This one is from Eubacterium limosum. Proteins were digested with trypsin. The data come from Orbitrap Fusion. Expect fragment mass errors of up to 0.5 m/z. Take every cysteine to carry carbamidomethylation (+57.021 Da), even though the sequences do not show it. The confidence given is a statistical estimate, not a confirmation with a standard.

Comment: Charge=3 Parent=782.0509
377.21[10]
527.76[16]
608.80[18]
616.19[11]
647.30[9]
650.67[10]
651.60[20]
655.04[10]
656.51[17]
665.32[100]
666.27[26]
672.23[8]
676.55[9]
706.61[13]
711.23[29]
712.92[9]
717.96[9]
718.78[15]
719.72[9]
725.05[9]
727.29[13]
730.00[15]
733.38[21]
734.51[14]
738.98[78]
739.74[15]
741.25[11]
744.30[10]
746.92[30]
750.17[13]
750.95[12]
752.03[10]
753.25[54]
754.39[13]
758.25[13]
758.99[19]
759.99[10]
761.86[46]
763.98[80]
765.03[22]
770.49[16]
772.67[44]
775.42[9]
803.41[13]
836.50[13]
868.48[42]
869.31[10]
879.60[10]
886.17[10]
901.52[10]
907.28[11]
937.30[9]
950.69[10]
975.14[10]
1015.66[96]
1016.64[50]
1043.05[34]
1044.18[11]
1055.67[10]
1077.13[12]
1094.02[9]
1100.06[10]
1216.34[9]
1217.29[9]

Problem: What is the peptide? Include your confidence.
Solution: GMEHGMEPTDMLFDPLALVIK (prob. 99%)

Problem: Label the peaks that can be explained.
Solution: b12++ at 665.32 | y9 at 1015.66 | y7 at 753.25 | y9 13C at 1016.64 | y8 at 868.48 | b19++ at 1043.05 | b11++ at 608.80 | y6 at 656.51 | y7 13C at 754.39 | b16++ at 901.52 | b11 at 1216.34 | b11 13C at 1217.29

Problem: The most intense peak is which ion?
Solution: That's b12++ at m/z 665.32, in other words the first 12 residues (GMEHGMEPTDML), charge 2+.

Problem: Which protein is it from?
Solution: Carbon monoxide dehydrogenase (acsE, A0A0U3EME7), residues 151 to 171.

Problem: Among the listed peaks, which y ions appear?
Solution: y6, y7, y8 and y9.